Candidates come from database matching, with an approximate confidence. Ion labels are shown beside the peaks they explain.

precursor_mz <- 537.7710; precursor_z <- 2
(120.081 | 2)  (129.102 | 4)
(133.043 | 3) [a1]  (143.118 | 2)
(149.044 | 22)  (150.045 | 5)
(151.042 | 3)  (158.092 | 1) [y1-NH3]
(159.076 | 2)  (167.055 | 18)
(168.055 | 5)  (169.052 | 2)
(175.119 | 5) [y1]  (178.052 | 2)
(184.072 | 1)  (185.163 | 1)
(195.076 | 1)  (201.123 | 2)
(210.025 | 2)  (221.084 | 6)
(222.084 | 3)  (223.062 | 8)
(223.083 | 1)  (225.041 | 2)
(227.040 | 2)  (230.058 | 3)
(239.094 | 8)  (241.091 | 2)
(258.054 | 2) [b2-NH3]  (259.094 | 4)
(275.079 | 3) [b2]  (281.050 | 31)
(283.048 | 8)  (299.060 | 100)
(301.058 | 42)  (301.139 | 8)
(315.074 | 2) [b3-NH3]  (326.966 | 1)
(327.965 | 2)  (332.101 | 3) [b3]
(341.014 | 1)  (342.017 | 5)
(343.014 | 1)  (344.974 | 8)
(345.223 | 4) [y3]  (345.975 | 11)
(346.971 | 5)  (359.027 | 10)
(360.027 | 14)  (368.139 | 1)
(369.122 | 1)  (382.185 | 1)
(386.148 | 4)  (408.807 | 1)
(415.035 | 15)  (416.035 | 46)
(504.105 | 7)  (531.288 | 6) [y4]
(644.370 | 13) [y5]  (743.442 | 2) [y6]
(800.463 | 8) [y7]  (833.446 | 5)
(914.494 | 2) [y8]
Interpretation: C(cam)NGVLE(cam)GIR (40%)
Precursor neutral mass: 1073.527 Da

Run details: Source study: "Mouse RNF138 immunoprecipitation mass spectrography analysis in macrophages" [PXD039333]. Sample conditions: organism: Mus musculus; strain: RAW264.7; material: macrophage cells; extract: co-immunoprecipitate, in-gel tryptic digest. Digestion of the proteins employed trypsin. Instrument: Q Exactive HF, HCD.